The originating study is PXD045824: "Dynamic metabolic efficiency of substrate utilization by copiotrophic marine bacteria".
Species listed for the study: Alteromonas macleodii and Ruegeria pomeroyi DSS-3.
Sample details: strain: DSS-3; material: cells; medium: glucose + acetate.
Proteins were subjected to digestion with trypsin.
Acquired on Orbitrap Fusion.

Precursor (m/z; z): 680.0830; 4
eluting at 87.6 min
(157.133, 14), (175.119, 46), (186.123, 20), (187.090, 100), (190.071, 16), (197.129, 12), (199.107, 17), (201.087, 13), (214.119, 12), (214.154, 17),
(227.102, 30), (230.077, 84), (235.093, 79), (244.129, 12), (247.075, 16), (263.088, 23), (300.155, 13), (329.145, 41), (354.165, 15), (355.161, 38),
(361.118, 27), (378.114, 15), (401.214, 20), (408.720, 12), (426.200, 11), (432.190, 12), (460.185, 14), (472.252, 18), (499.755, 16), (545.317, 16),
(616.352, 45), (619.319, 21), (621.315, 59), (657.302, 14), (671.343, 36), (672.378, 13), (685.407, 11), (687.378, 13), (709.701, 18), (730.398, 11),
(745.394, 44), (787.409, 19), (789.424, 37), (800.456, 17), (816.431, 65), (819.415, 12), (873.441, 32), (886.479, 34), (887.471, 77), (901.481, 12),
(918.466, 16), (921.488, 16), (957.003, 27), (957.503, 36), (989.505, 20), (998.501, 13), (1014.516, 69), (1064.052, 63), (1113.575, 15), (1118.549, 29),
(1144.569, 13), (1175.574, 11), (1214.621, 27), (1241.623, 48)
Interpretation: MMDNVVDASRFPLPEQAAEAQNKR - secure, 99%
Formula: C114H185N35O38S2 | Theoretical neutral mass: 2716.3061 Da | Error: -1.2 ppm | Cleavages seen: 15 of 23 | Organism: Ruegeria pomeroyi | Order not fixed by the main ion series: S9-L13, E15-Q16, Q21-K23
Peak assignments: 175.119 = y1, 186.123 = internal NV-CO, 199.107 = internal PE-CO, 201.087 = internal AE, 214.119 = internal NV, 227.102 = internal PE, 230.077 = internal DN, 235.093 = a2, 247.075 = internal MD, 263.088 = b2, 329.145 = internal DNV, 355.161 = internal PEQ, 361.118 = internal MDN, 378.114 = b3, 408.720 = y7(2+), 426.200 = internal PEQA, 460.185 = internal MDNV, 499.755 = y9-NH3(2+), 545.317 = y4, 616.352 = y5, 621.315 = y11(2+), 709.701 = y19(3+), 745.394 = y6, 816.431 = y7, 887.471 = y8, 921.488 = y16(2+), 957.003 = y17(2+), 957.503 = y17(2+) M+1, 998.501 = y9-NH3, 1014.516 = y18(2+), 1064.052 = y19(2+), 1113.575 = y20(2+), 1144.569 = y10, 1241.623 = y11